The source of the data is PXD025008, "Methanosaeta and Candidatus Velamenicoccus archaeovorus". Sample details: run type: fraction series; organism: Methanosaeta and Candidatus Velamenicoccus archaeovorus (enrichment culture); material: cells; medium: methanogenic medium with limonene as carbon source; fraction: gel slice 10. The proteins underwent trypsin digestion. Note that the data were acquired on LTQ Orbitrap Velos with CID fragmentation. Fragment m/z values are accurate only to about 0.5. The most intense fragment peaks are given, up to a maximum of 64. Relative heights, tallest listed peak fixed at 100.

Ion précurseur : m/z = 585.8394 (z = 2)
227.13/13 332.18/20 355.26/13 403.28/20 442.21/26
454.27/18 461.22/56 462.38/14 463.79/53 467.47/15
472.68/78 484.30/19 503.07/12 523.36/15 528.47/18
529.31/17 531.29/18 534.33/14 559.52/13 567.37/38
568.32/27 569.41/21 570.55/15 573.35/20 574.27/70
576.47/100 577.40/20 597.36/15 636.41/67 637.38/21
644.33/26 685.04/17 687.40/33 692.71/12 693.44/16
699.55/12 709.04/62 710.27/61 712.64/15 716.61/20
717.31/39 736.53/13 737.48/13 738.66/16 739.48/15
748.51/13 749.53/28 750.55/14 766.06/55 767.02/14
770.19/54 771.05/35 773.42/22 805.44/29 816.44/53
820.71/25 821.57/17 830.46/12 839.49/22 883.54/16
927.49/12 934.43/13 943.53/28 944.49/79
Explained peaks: 332.18 [y3 +NAK] | 461.22 [y4 +E] | 574.27 [y5 +L] | 687.40 [y6 +L] | 816.44 [y7 +E] | 944.49 [y8 +Q] | 472.68 [y8²⁺] | 227.13 [b2 +IL] | 355.26 [b3 +Q] | 484.30 [b4 +E] | 597.36 [b5 +L] | 839.49 [b7 +LE] | 927.49 [y8-NH3] | 693.44 [b6-NH3] | 576.47 [parent-H2O²⁺] | 462.38 [y4+i]
Proposed peptides:
* ILQELLENAK - high, 99%
Elemental formula: C52H91N13O17
Calculated monoisotopic mass: 1169.6656 Da
Bond coverage: 6 of 9
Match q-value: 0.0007
Observed mass: 1169.664 Da
Residues whose order the peaks leave open: N8-K10